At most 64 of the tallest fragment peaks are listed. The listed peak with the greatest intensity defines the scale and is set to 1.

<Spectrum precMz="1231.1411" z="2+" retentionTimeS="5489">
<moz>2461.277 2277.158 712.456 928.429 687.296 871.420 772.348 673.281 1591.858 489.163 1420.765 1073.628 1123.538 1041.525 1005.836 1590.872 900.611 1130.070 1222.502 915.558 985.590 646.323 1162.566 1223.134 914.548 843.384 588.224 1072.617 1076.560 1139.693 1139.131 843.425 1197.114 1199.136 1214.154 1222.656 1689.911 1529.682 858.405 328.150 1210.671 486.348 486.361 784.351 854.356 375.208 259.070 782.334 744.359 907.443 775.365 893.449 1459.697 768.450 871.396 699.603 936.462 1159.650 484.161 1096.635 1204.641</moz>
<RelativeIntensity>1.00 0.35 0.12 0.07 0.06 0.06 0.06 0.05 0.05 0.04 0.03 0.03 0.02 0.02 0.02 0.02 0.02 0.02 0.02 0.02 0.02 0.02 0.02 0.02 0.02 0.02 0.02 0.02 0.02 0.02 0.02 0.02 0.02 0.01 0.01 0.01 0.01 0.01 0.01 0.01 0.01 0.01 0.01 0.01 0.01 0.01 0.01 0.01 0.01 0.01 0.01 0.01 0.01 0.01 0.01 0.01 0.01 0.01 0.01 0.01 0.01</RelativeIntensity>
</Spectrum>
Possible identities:
* ALPDM[+15.9949]EVVGLNFSSATTPELLLK: secure, 99%
PTMs: oxidation on M5 | Formula: C110H181N25O36S | Calculated monoisotopic mass: 2460.2822 Da | Precursor mass error: -5.9 ppm | Matched intensity: 78% | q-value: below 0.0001 | From protein: Cytoplasmic dynein 1 heavy chain 1 (DYNC1H1, E1BDX8) | Position in protein: 2636-2658 | Species: Bos taurus | Observed mass: 2460.268 Da | Stretches of unproven order: A1-L2, P3-E6, N11-F12, P18-E19, L20-K23
Ion assignments: 328.150 [internal TPE]; 486.361 [y4]; 489.163 [internal PDM[+15.9949]E]; 673.281 [b6]; 687.296 [internal PDM[+15.9949]EVV]; 712.456 [y6]; 744.359 [a7]; 772.348 [b7]; 843.425 [a8]; 871.420 [b8]; 914.548 [y8]; 915.558 [y8 13C]; 928.429 [b9]; 985.590 [y9]; 1041.525 [b10]; 1072.617 [y10]; 1130.070 [y21-H2O 2+]; 1159.650 [y11]; 1199.136 [prec-CH4SO 2+]; 1420.765 [y13]; 1590.872 [y15]; 1689.911 [y16]; 2277.158 [y21]; 2461.277 [prec]

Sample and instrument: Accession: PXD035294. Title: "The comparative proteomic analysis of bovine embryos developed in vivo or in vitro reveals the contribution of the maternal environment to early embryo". The sample was taken from Bos taurus. Protein digestion was performed with trypsin. Acquired on timsTOF.